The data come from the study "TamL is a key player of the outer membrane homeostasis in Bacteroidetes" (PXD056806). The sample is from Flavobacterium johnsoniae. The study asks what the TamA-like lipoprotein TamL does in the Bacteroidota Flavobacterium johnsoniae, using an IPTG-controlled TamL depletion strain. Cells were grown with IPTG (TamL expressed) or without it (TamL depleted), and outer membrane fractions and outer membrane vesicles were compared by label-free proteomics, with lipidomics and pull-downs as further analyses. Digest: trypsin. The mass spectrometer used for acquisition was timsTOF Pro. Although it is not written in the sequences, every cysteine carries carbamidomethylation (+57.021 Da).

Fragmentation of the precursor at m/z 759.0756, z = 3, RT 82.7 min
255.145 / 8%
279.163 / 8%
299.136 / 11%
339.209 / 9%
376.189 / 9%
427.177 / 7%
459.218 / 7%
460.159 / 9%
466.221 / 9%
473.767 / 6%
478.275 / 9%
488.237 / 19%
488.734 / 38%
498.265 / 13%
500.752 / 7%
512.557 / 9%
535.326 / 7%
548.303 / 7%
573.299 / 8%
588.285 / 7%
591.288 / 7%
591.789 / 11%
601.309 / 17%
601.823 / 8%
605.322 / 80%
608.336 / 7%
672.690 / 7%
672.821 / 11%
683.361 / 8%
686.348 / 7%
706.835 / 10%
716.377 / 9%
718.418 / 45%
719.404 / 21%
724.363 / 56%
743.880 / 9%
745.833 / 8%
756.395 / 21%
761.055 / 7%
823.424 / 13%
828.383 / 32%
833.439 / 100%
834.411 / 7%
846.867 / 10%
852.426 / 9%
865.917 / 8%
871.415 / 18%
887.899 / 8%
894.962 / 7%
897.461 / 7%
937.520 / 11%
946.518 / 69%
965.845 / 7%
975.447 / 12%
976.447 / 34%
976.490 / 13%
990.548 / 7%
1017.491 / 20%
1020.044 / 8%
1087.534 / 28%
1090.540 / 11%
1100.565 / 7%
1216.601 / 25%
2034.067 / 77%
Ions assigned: 548.303 -> y5, 605.322 -> y6 +G, 718.418 -> y7 +I, 833.439 -> y8 +D, 946.518 -> y9 +L, 473.767 -> y9++, 2034.067 -> y19, 339.209 -> b4, 535.326 -> b6 +PV, 1216.601 -> b12, 1100.565 -> y21-H2O++
Interpretation: GAIPPVDYANAFLLDIGAQTTK (90%)
PTMs: none | Elemental formula: C104H163N25O32 | Theoretical neutral mass: 2274.1896 Da | Bond coverage: 9 of 21 | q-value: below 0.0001 | Neutral mass: 2274.205 Da